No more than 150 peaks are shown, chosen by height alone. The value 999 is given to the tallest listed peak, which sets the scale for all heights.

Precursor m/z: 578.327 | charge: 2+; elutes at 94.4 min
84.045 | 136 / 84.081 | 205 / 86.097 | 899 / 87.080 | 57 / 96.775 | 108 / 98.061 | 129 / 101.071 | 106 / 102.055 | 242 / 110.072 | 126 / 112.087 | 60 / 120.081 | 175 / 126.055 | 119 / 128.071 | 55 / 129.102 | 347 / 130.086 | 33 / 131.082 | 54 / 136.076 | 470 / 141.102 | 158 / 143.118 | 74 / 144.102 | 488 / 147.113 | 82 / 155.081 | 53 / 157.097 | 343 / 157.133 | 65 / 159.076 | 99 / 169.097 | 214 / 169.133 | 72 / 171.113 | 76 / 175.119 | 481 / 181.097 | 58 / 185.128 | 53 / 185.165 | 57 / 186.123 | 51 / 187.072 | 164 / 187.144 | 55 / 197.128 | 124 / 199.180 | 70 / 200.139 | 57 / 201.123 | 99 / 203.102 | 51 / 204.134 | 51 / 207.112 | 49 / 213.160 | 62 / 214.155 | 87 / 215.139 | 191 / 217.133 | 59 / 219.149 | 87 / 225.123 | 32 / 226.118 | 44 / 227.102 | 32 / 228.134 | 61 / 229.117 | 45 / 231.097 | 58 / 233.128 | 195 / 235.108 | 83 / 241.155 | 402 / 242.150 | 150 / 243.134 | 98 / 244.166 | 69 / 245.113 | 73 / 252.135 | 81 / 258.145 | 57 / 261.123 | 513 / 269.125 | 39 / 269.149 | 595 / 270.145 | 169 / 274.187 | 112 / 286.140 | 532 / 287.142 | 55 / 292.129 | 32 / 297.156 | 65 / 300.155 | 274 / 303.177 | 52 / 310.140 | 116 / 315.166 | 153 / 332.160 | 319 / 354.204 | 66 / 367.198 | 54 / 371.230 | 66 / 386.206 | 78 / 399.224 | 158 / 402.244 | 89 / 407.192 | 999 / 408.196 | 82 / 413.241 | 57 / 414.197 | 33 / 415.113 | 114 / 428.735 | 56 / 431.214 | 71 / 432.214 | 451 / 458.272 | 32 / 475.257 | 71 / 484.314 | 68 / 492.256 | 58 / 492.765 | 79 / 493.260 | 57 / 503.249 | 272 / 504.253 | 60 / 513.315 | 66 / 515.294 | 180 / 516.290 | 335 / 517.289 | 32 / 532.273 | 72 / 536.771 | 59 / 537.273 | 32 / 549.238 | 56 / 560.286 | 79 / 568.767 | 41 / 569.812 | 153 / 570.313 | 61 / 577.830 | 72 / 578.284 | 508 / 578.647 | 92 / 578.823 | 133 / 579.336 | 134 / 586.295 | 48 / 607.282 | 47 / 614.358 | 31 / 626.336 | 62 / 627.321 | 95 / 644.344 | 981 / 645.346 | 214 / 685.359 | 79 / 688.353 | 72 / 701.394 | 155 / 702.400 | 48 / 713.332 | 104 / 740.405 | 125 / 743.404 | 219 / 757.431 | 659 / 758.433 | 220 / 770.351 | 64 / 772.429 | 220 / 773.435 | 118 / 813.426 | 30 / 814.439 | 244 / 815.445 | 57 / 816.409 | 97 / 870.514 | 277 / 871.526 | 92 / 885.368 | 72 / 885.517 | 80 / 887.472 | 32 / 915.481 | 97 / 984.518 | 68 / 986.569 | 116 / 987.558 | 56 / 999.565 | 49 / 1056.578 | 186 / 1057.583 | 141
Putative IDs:
1) VGELLQNQVR - 99%
Elemental formula: C49H86N16O16; Share of listed intensity explained: 35%; Bonds covered: 9 of 9; Specificity: one end was not made by the enzyme; Order not fixed by the main ion series: none
Identified fragments:
* 84.045 = Imm-E-18
* 86.097 = Imm-L/I
* 101.071 = Imm-Q
* 102.055 = Imm-E
* 112.087 = Imm-R-17
* 129.102 = a2
* 157.097 = b2
* 175.119 = y1
* 258.145 = a3
* 274.187 = y2
* 286.140 = b3
* 287.142 = b3+i
* 300.155 = internal GEL
* 371.230 = a4
* 399.224 = b4
* 402.244 = y3
* 413.241 = internal GELL
* 516.290 = y4
* 517.289 = y4+i
* 569.812 = precursor-17^2
* 570.313 = precursor-17^2+i
* 627.321 = y5-17
* 644.344 = y5
* 645.346 = y5+i
* 740.405 = y6-17
* 757.431 = y6
* 758.433 = y6+i
* 870.514 = y7
* 871.526 = y7+i
* 999.565 = y8
* 1056.578 = y9
* 1057.583 = y9+i

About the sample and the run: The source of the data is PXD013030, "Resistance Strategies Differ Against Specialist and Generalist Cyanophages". Experimental condition: organism: Synechococcus; treatment: cyanophage infection. Enzyme used for proteolysis: trypsin. Acquired on Q Exactive with HCD.